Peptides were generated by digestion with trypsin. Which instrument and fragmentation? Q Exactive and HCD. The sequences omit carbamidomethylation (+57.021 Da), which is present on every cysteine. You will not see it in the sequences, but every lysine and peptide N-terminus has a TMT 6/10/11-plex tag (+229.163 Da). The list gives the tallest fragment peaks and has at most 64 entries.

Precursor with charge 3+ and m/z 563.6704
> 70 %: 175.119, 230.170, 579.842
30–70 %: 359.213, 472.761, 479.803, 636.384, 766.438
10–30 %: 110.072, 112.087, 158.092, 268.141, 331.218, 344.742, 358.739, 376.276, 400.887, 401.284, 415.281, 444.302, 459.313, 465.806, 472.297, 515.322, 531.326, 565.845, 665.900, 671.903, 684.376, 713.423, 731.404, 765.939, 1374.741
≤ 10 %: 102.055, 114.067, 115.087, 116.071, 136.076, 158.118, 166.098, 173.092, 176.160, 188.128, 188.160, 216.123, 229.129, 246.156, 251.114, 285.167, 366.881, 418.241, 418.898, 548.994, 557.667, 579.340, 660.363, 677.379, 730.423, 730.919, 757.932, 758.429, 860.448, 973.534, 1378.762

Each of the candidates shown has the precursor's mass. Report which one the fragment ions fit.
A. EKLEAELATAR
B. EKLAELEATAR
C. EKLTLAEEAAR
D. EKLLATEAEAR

A (EKLEAELATAR). Totals of matched b and y ions: 17 for A, 14 for B, 10 for C and 9 for D.

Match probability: 0.99
Interpreted peaks:
102.055  imm E
112.087  imm R-17
158.092  y1-17
173.092  int. AT
175.119  y1
229.129  y2-17
230.170  whole tag
246.156  y2
331.218  a1
358.739  b2(2+)
359.213  b1
415.281  b3(2+)
418.241  y4
479.803  b4(2+)
515.322  b5(2+)
531.326  y5
557.667  parent-18(3+)
579.842  b6(2+)
636.384  b7(2+)
660.363  y6
665.900  y10(2+)
671.903  b8(2+)
713.423  b9-18(2+)
731.404  y7
860.448  y8
973.534  y9